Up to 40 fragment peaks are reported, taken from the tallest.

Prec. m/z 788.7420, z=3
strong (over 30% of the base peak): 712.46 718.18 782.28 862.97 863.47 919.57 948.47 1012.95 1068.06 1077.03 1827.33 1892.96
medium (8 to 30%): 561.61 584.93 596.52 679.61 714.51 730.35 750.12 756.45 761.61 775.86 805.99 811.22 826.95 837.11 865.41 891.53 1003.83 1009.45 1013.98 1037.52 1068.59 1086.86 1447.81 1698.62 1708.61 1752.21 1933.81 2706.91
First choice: IVQEGINVVMIDMKDEFVER
Match probability: 90%
Elemental formula: C103H170N26O33S2; Calculated mass: 2363.1865 Da; Intensity explained: 31%; Cleavages seen: 9 of 19; Organism: Desulfonema magnum; Measured neutral mass: 2363.204 Da; Residues whose order the peaks leave open: I1-V2, V9-I11, D12-D15, E16-R20
Marked peaks: 584.93: y9^2, 679.61: y5, 718.18: y18^3, 756.45: y12^2, 805.99: y13^2, 862.97: y14^2, 919.57: y15^2, 948.47: y16^2, 1003.83: y17-H2O^2 or y17-NH3^2, 1012.95: y17^2

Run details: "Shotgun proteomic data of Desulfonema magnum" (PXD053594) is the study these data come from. In terms of species, the sample is from Desulfonema magnum str. Montpellier. Conditions of this sample: material: cells; medium: 4-hydroxybenzoate; extract: whole-cell lysate, in-solution tryptic digest (shotgun). Peptides were generated by digestion with trypsin. Analysis was carried out on Bruker Daltonics amaZon series. Fragment m/z values are accurate only to about 0.5.